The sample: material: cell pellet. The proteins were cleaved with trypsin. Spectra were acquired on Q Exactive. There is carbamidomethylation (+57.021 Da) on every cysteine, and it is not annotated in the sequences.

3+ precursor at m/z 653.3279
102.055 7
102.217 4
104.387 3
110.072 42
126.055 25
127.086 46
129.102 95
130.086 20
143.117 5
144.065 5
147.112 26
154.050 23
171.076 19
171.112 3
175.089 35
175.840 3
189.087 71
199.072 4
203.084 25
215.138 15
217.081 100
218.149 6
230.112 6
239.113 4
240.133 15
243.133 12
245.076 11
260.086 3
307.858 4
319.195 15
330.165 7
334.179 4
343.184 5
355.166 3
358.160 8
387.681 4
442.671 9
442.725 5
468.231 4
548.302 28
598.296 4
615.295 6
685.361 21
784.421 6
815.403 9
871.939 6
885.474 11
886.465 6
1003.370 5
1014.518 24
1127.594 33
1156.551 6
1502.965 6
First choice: SEIEDEKLETVHTQTAK (0.99)
Mods: none | Molecular formula: C82H136N22O33 | Precursor error: -1.1 ppm | Matched intensity: 66% | Bond coverage: 10 of 16 | Protein: Guanylate cyclase domain-containing protein (HMPREF9195_00536, A0AA87NSV4) | Neutral mass: 1956.962 Da
Fragment ions: {"102.055": "E immonium", "110.072": "H immonium", "129.102": "y1-H2O", "130.086": "y1-NH3", "147.112": "y1", "189.087": "a2", "199.072": "b2-H2O", "215.138": "internal EI-CO", "217.081": "b2", "218.149": "y2", "230.112": "internal TQ", "239.113": "internal HT", "243.133": "internal EI", "245.076": "internal ED", "319.195": "y3", "330.165": "b3", "334.179": "y6-H2O++", "343.184": "y6++", "358.160": "internal IED", "548.302": "y5", "685.361": "y6", "885.474": "y8", "1014.518": "y9", "1127.594": "y10"}